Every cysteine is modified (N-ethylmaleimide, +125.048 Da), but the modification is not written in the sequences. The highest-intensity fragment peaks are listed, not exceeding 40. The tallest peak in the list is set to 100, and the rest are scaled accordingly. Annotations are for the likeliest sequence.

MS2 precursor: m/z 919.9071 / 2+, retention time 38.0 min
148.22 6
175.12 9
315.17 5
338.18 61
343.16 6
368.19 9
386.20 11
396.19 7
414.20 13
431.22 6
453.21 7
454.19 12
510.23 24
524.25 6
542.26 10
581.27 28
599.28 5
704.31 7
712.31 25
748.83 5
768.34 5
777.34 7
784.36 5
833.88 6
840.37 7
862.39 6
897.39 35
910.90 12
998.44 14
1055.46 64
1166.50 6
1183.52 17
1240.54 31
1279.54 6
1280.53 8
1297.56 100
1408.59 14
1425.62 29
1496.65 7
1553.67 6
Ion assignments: y1 175.12, a4 315.17, y2 338.18, b4 343.16, a5 386.20, b5-H2O 396.19, b5 414.20, y3 453.21, y4 510.23, b6-H2O 524.25, b6 542.26, y5 581.27, b7 599.28, y14-H2O++ 704.31, y6 712.31, y15++ 748.83, y16-H2O++ 768.34, y16++ 777.34, b9 784.36, y17++ 833.88, y7 840.37, y18++ 862.39, y8 897.39, precursor-H2O++ 910.90, y9 998.44, y10 1055.46, y11-NH3 1166.50, y11 1183.52, y12 1240.54, y13-H2O 1279.54, y13-NH3 1280.53, y13 1297.56, y14-NH3 1408.59, y14 1425.62, y15 1496.65, y16 1553.67
Proposed sequence: N(+0.98)GLGAQGGQGTGQMAGDYR (confidence 0.98)
Modifications: deamidation on N1
Theoretical neutral mass: 1837.8013 Da
Error: -0.9 ppm
Backbone bonds with an ion: 18 of 18

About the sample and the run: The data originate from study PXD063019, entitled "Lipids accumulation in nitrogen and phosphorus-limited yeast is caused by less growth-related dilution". The study covers Yarrowia lipolytica and Rhodotorula toruloides. Enzyme: trypsin. Ions fragmented via HCD.